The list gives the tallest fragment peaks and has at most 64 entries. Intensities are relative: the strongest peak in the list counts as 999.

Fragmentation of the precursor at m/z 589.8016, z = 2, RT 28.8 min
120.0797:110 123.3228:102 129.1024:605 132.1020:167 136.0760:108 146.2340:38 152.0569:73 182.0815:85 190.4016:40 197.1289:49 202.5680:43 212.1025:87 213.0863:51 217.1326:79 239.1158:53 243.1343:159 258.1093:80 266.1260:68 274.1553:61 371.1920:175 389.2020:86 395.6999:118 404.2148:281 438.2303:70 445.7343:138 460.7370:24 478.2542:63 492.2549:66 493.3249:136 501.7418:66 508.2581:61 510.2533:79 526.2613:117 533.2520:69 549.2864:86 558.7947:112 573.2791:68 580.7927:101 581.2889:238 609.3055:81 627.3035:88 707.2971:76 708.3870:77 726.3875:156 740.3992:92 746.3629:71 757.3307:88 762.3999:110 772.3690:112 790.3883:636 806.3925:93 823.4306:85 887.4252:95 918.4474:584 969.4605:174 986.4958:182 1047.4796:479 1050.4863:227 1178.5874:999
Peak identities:
m/z 132.1020: y1+
m/z 389.2020: y3+
m/z 526.2613: y4+
m/z 627.3035: y5+
m/z 740.3992: y6+
m/z 887.4252: y7+
m/z 1050.4863: y8+
m/z 790.3883: b6+
m/z 395.6999: b6++
m/z 918.4474: b7+
m/z 1047.4796: b8+
m/z 243.1343: y2-H2O+
m/z 371.1920: y3-H2O+
m/z 508.2581: y4-H2O+
m/z 609.3055: y5-H2O+
m/z 823.4306: y7-CH4SO+
m/z 986.4958: y8-CH4SO+
m/z 274.1553: b2-H2O+
m/z 726.3875: b6-CH4SO+
m/z 772.3690: b6-H2O+
m/z 762.3999: a6+
m/z 580.7927: p-H2O++
m/z 581.2889: p-NH3++
m/z 1178.5874: p+
m/z 258.1093: internal-QE
m/z 266.1260: internal-HQ
m/z 136.0760: imm. Y
Likeliest peptide: KYM(ox)LTHQEL (secure, 99%)
Modifications: oxidation on M3
Formula: C52H83N13O16S
Calculated monoisotopic mass: 1177.5801 Da
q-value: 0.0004
Protein match: Kinesin-like protein KIF23 (KIF23, Q02241)
Location: 857-865
Observed mass: 1177.589 Da
Order not fixed by the main ion series: none

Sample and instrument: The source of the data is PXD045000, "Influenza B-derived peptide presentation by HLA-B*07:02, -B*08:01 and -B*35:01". This one is from Homo sapiens. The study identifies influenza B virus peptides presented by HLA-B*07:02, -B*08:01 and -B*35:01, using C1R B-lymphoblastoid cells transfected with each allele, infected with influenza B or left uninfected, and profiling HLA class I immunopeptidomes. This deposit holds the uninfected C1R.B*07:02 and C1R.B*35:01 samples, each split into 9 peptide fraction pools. The sample: strain: C1R.B*35:01; material: B-lymphoblastoid cells; genotype: transfected with HLA-B*35:01; treatment: uninfected; extract: HLA class I peptides immunopurified with W6/32 antibody; fraction: pool 6. Digestion protocol: none (no protease). Spectrometer: Q Exactive.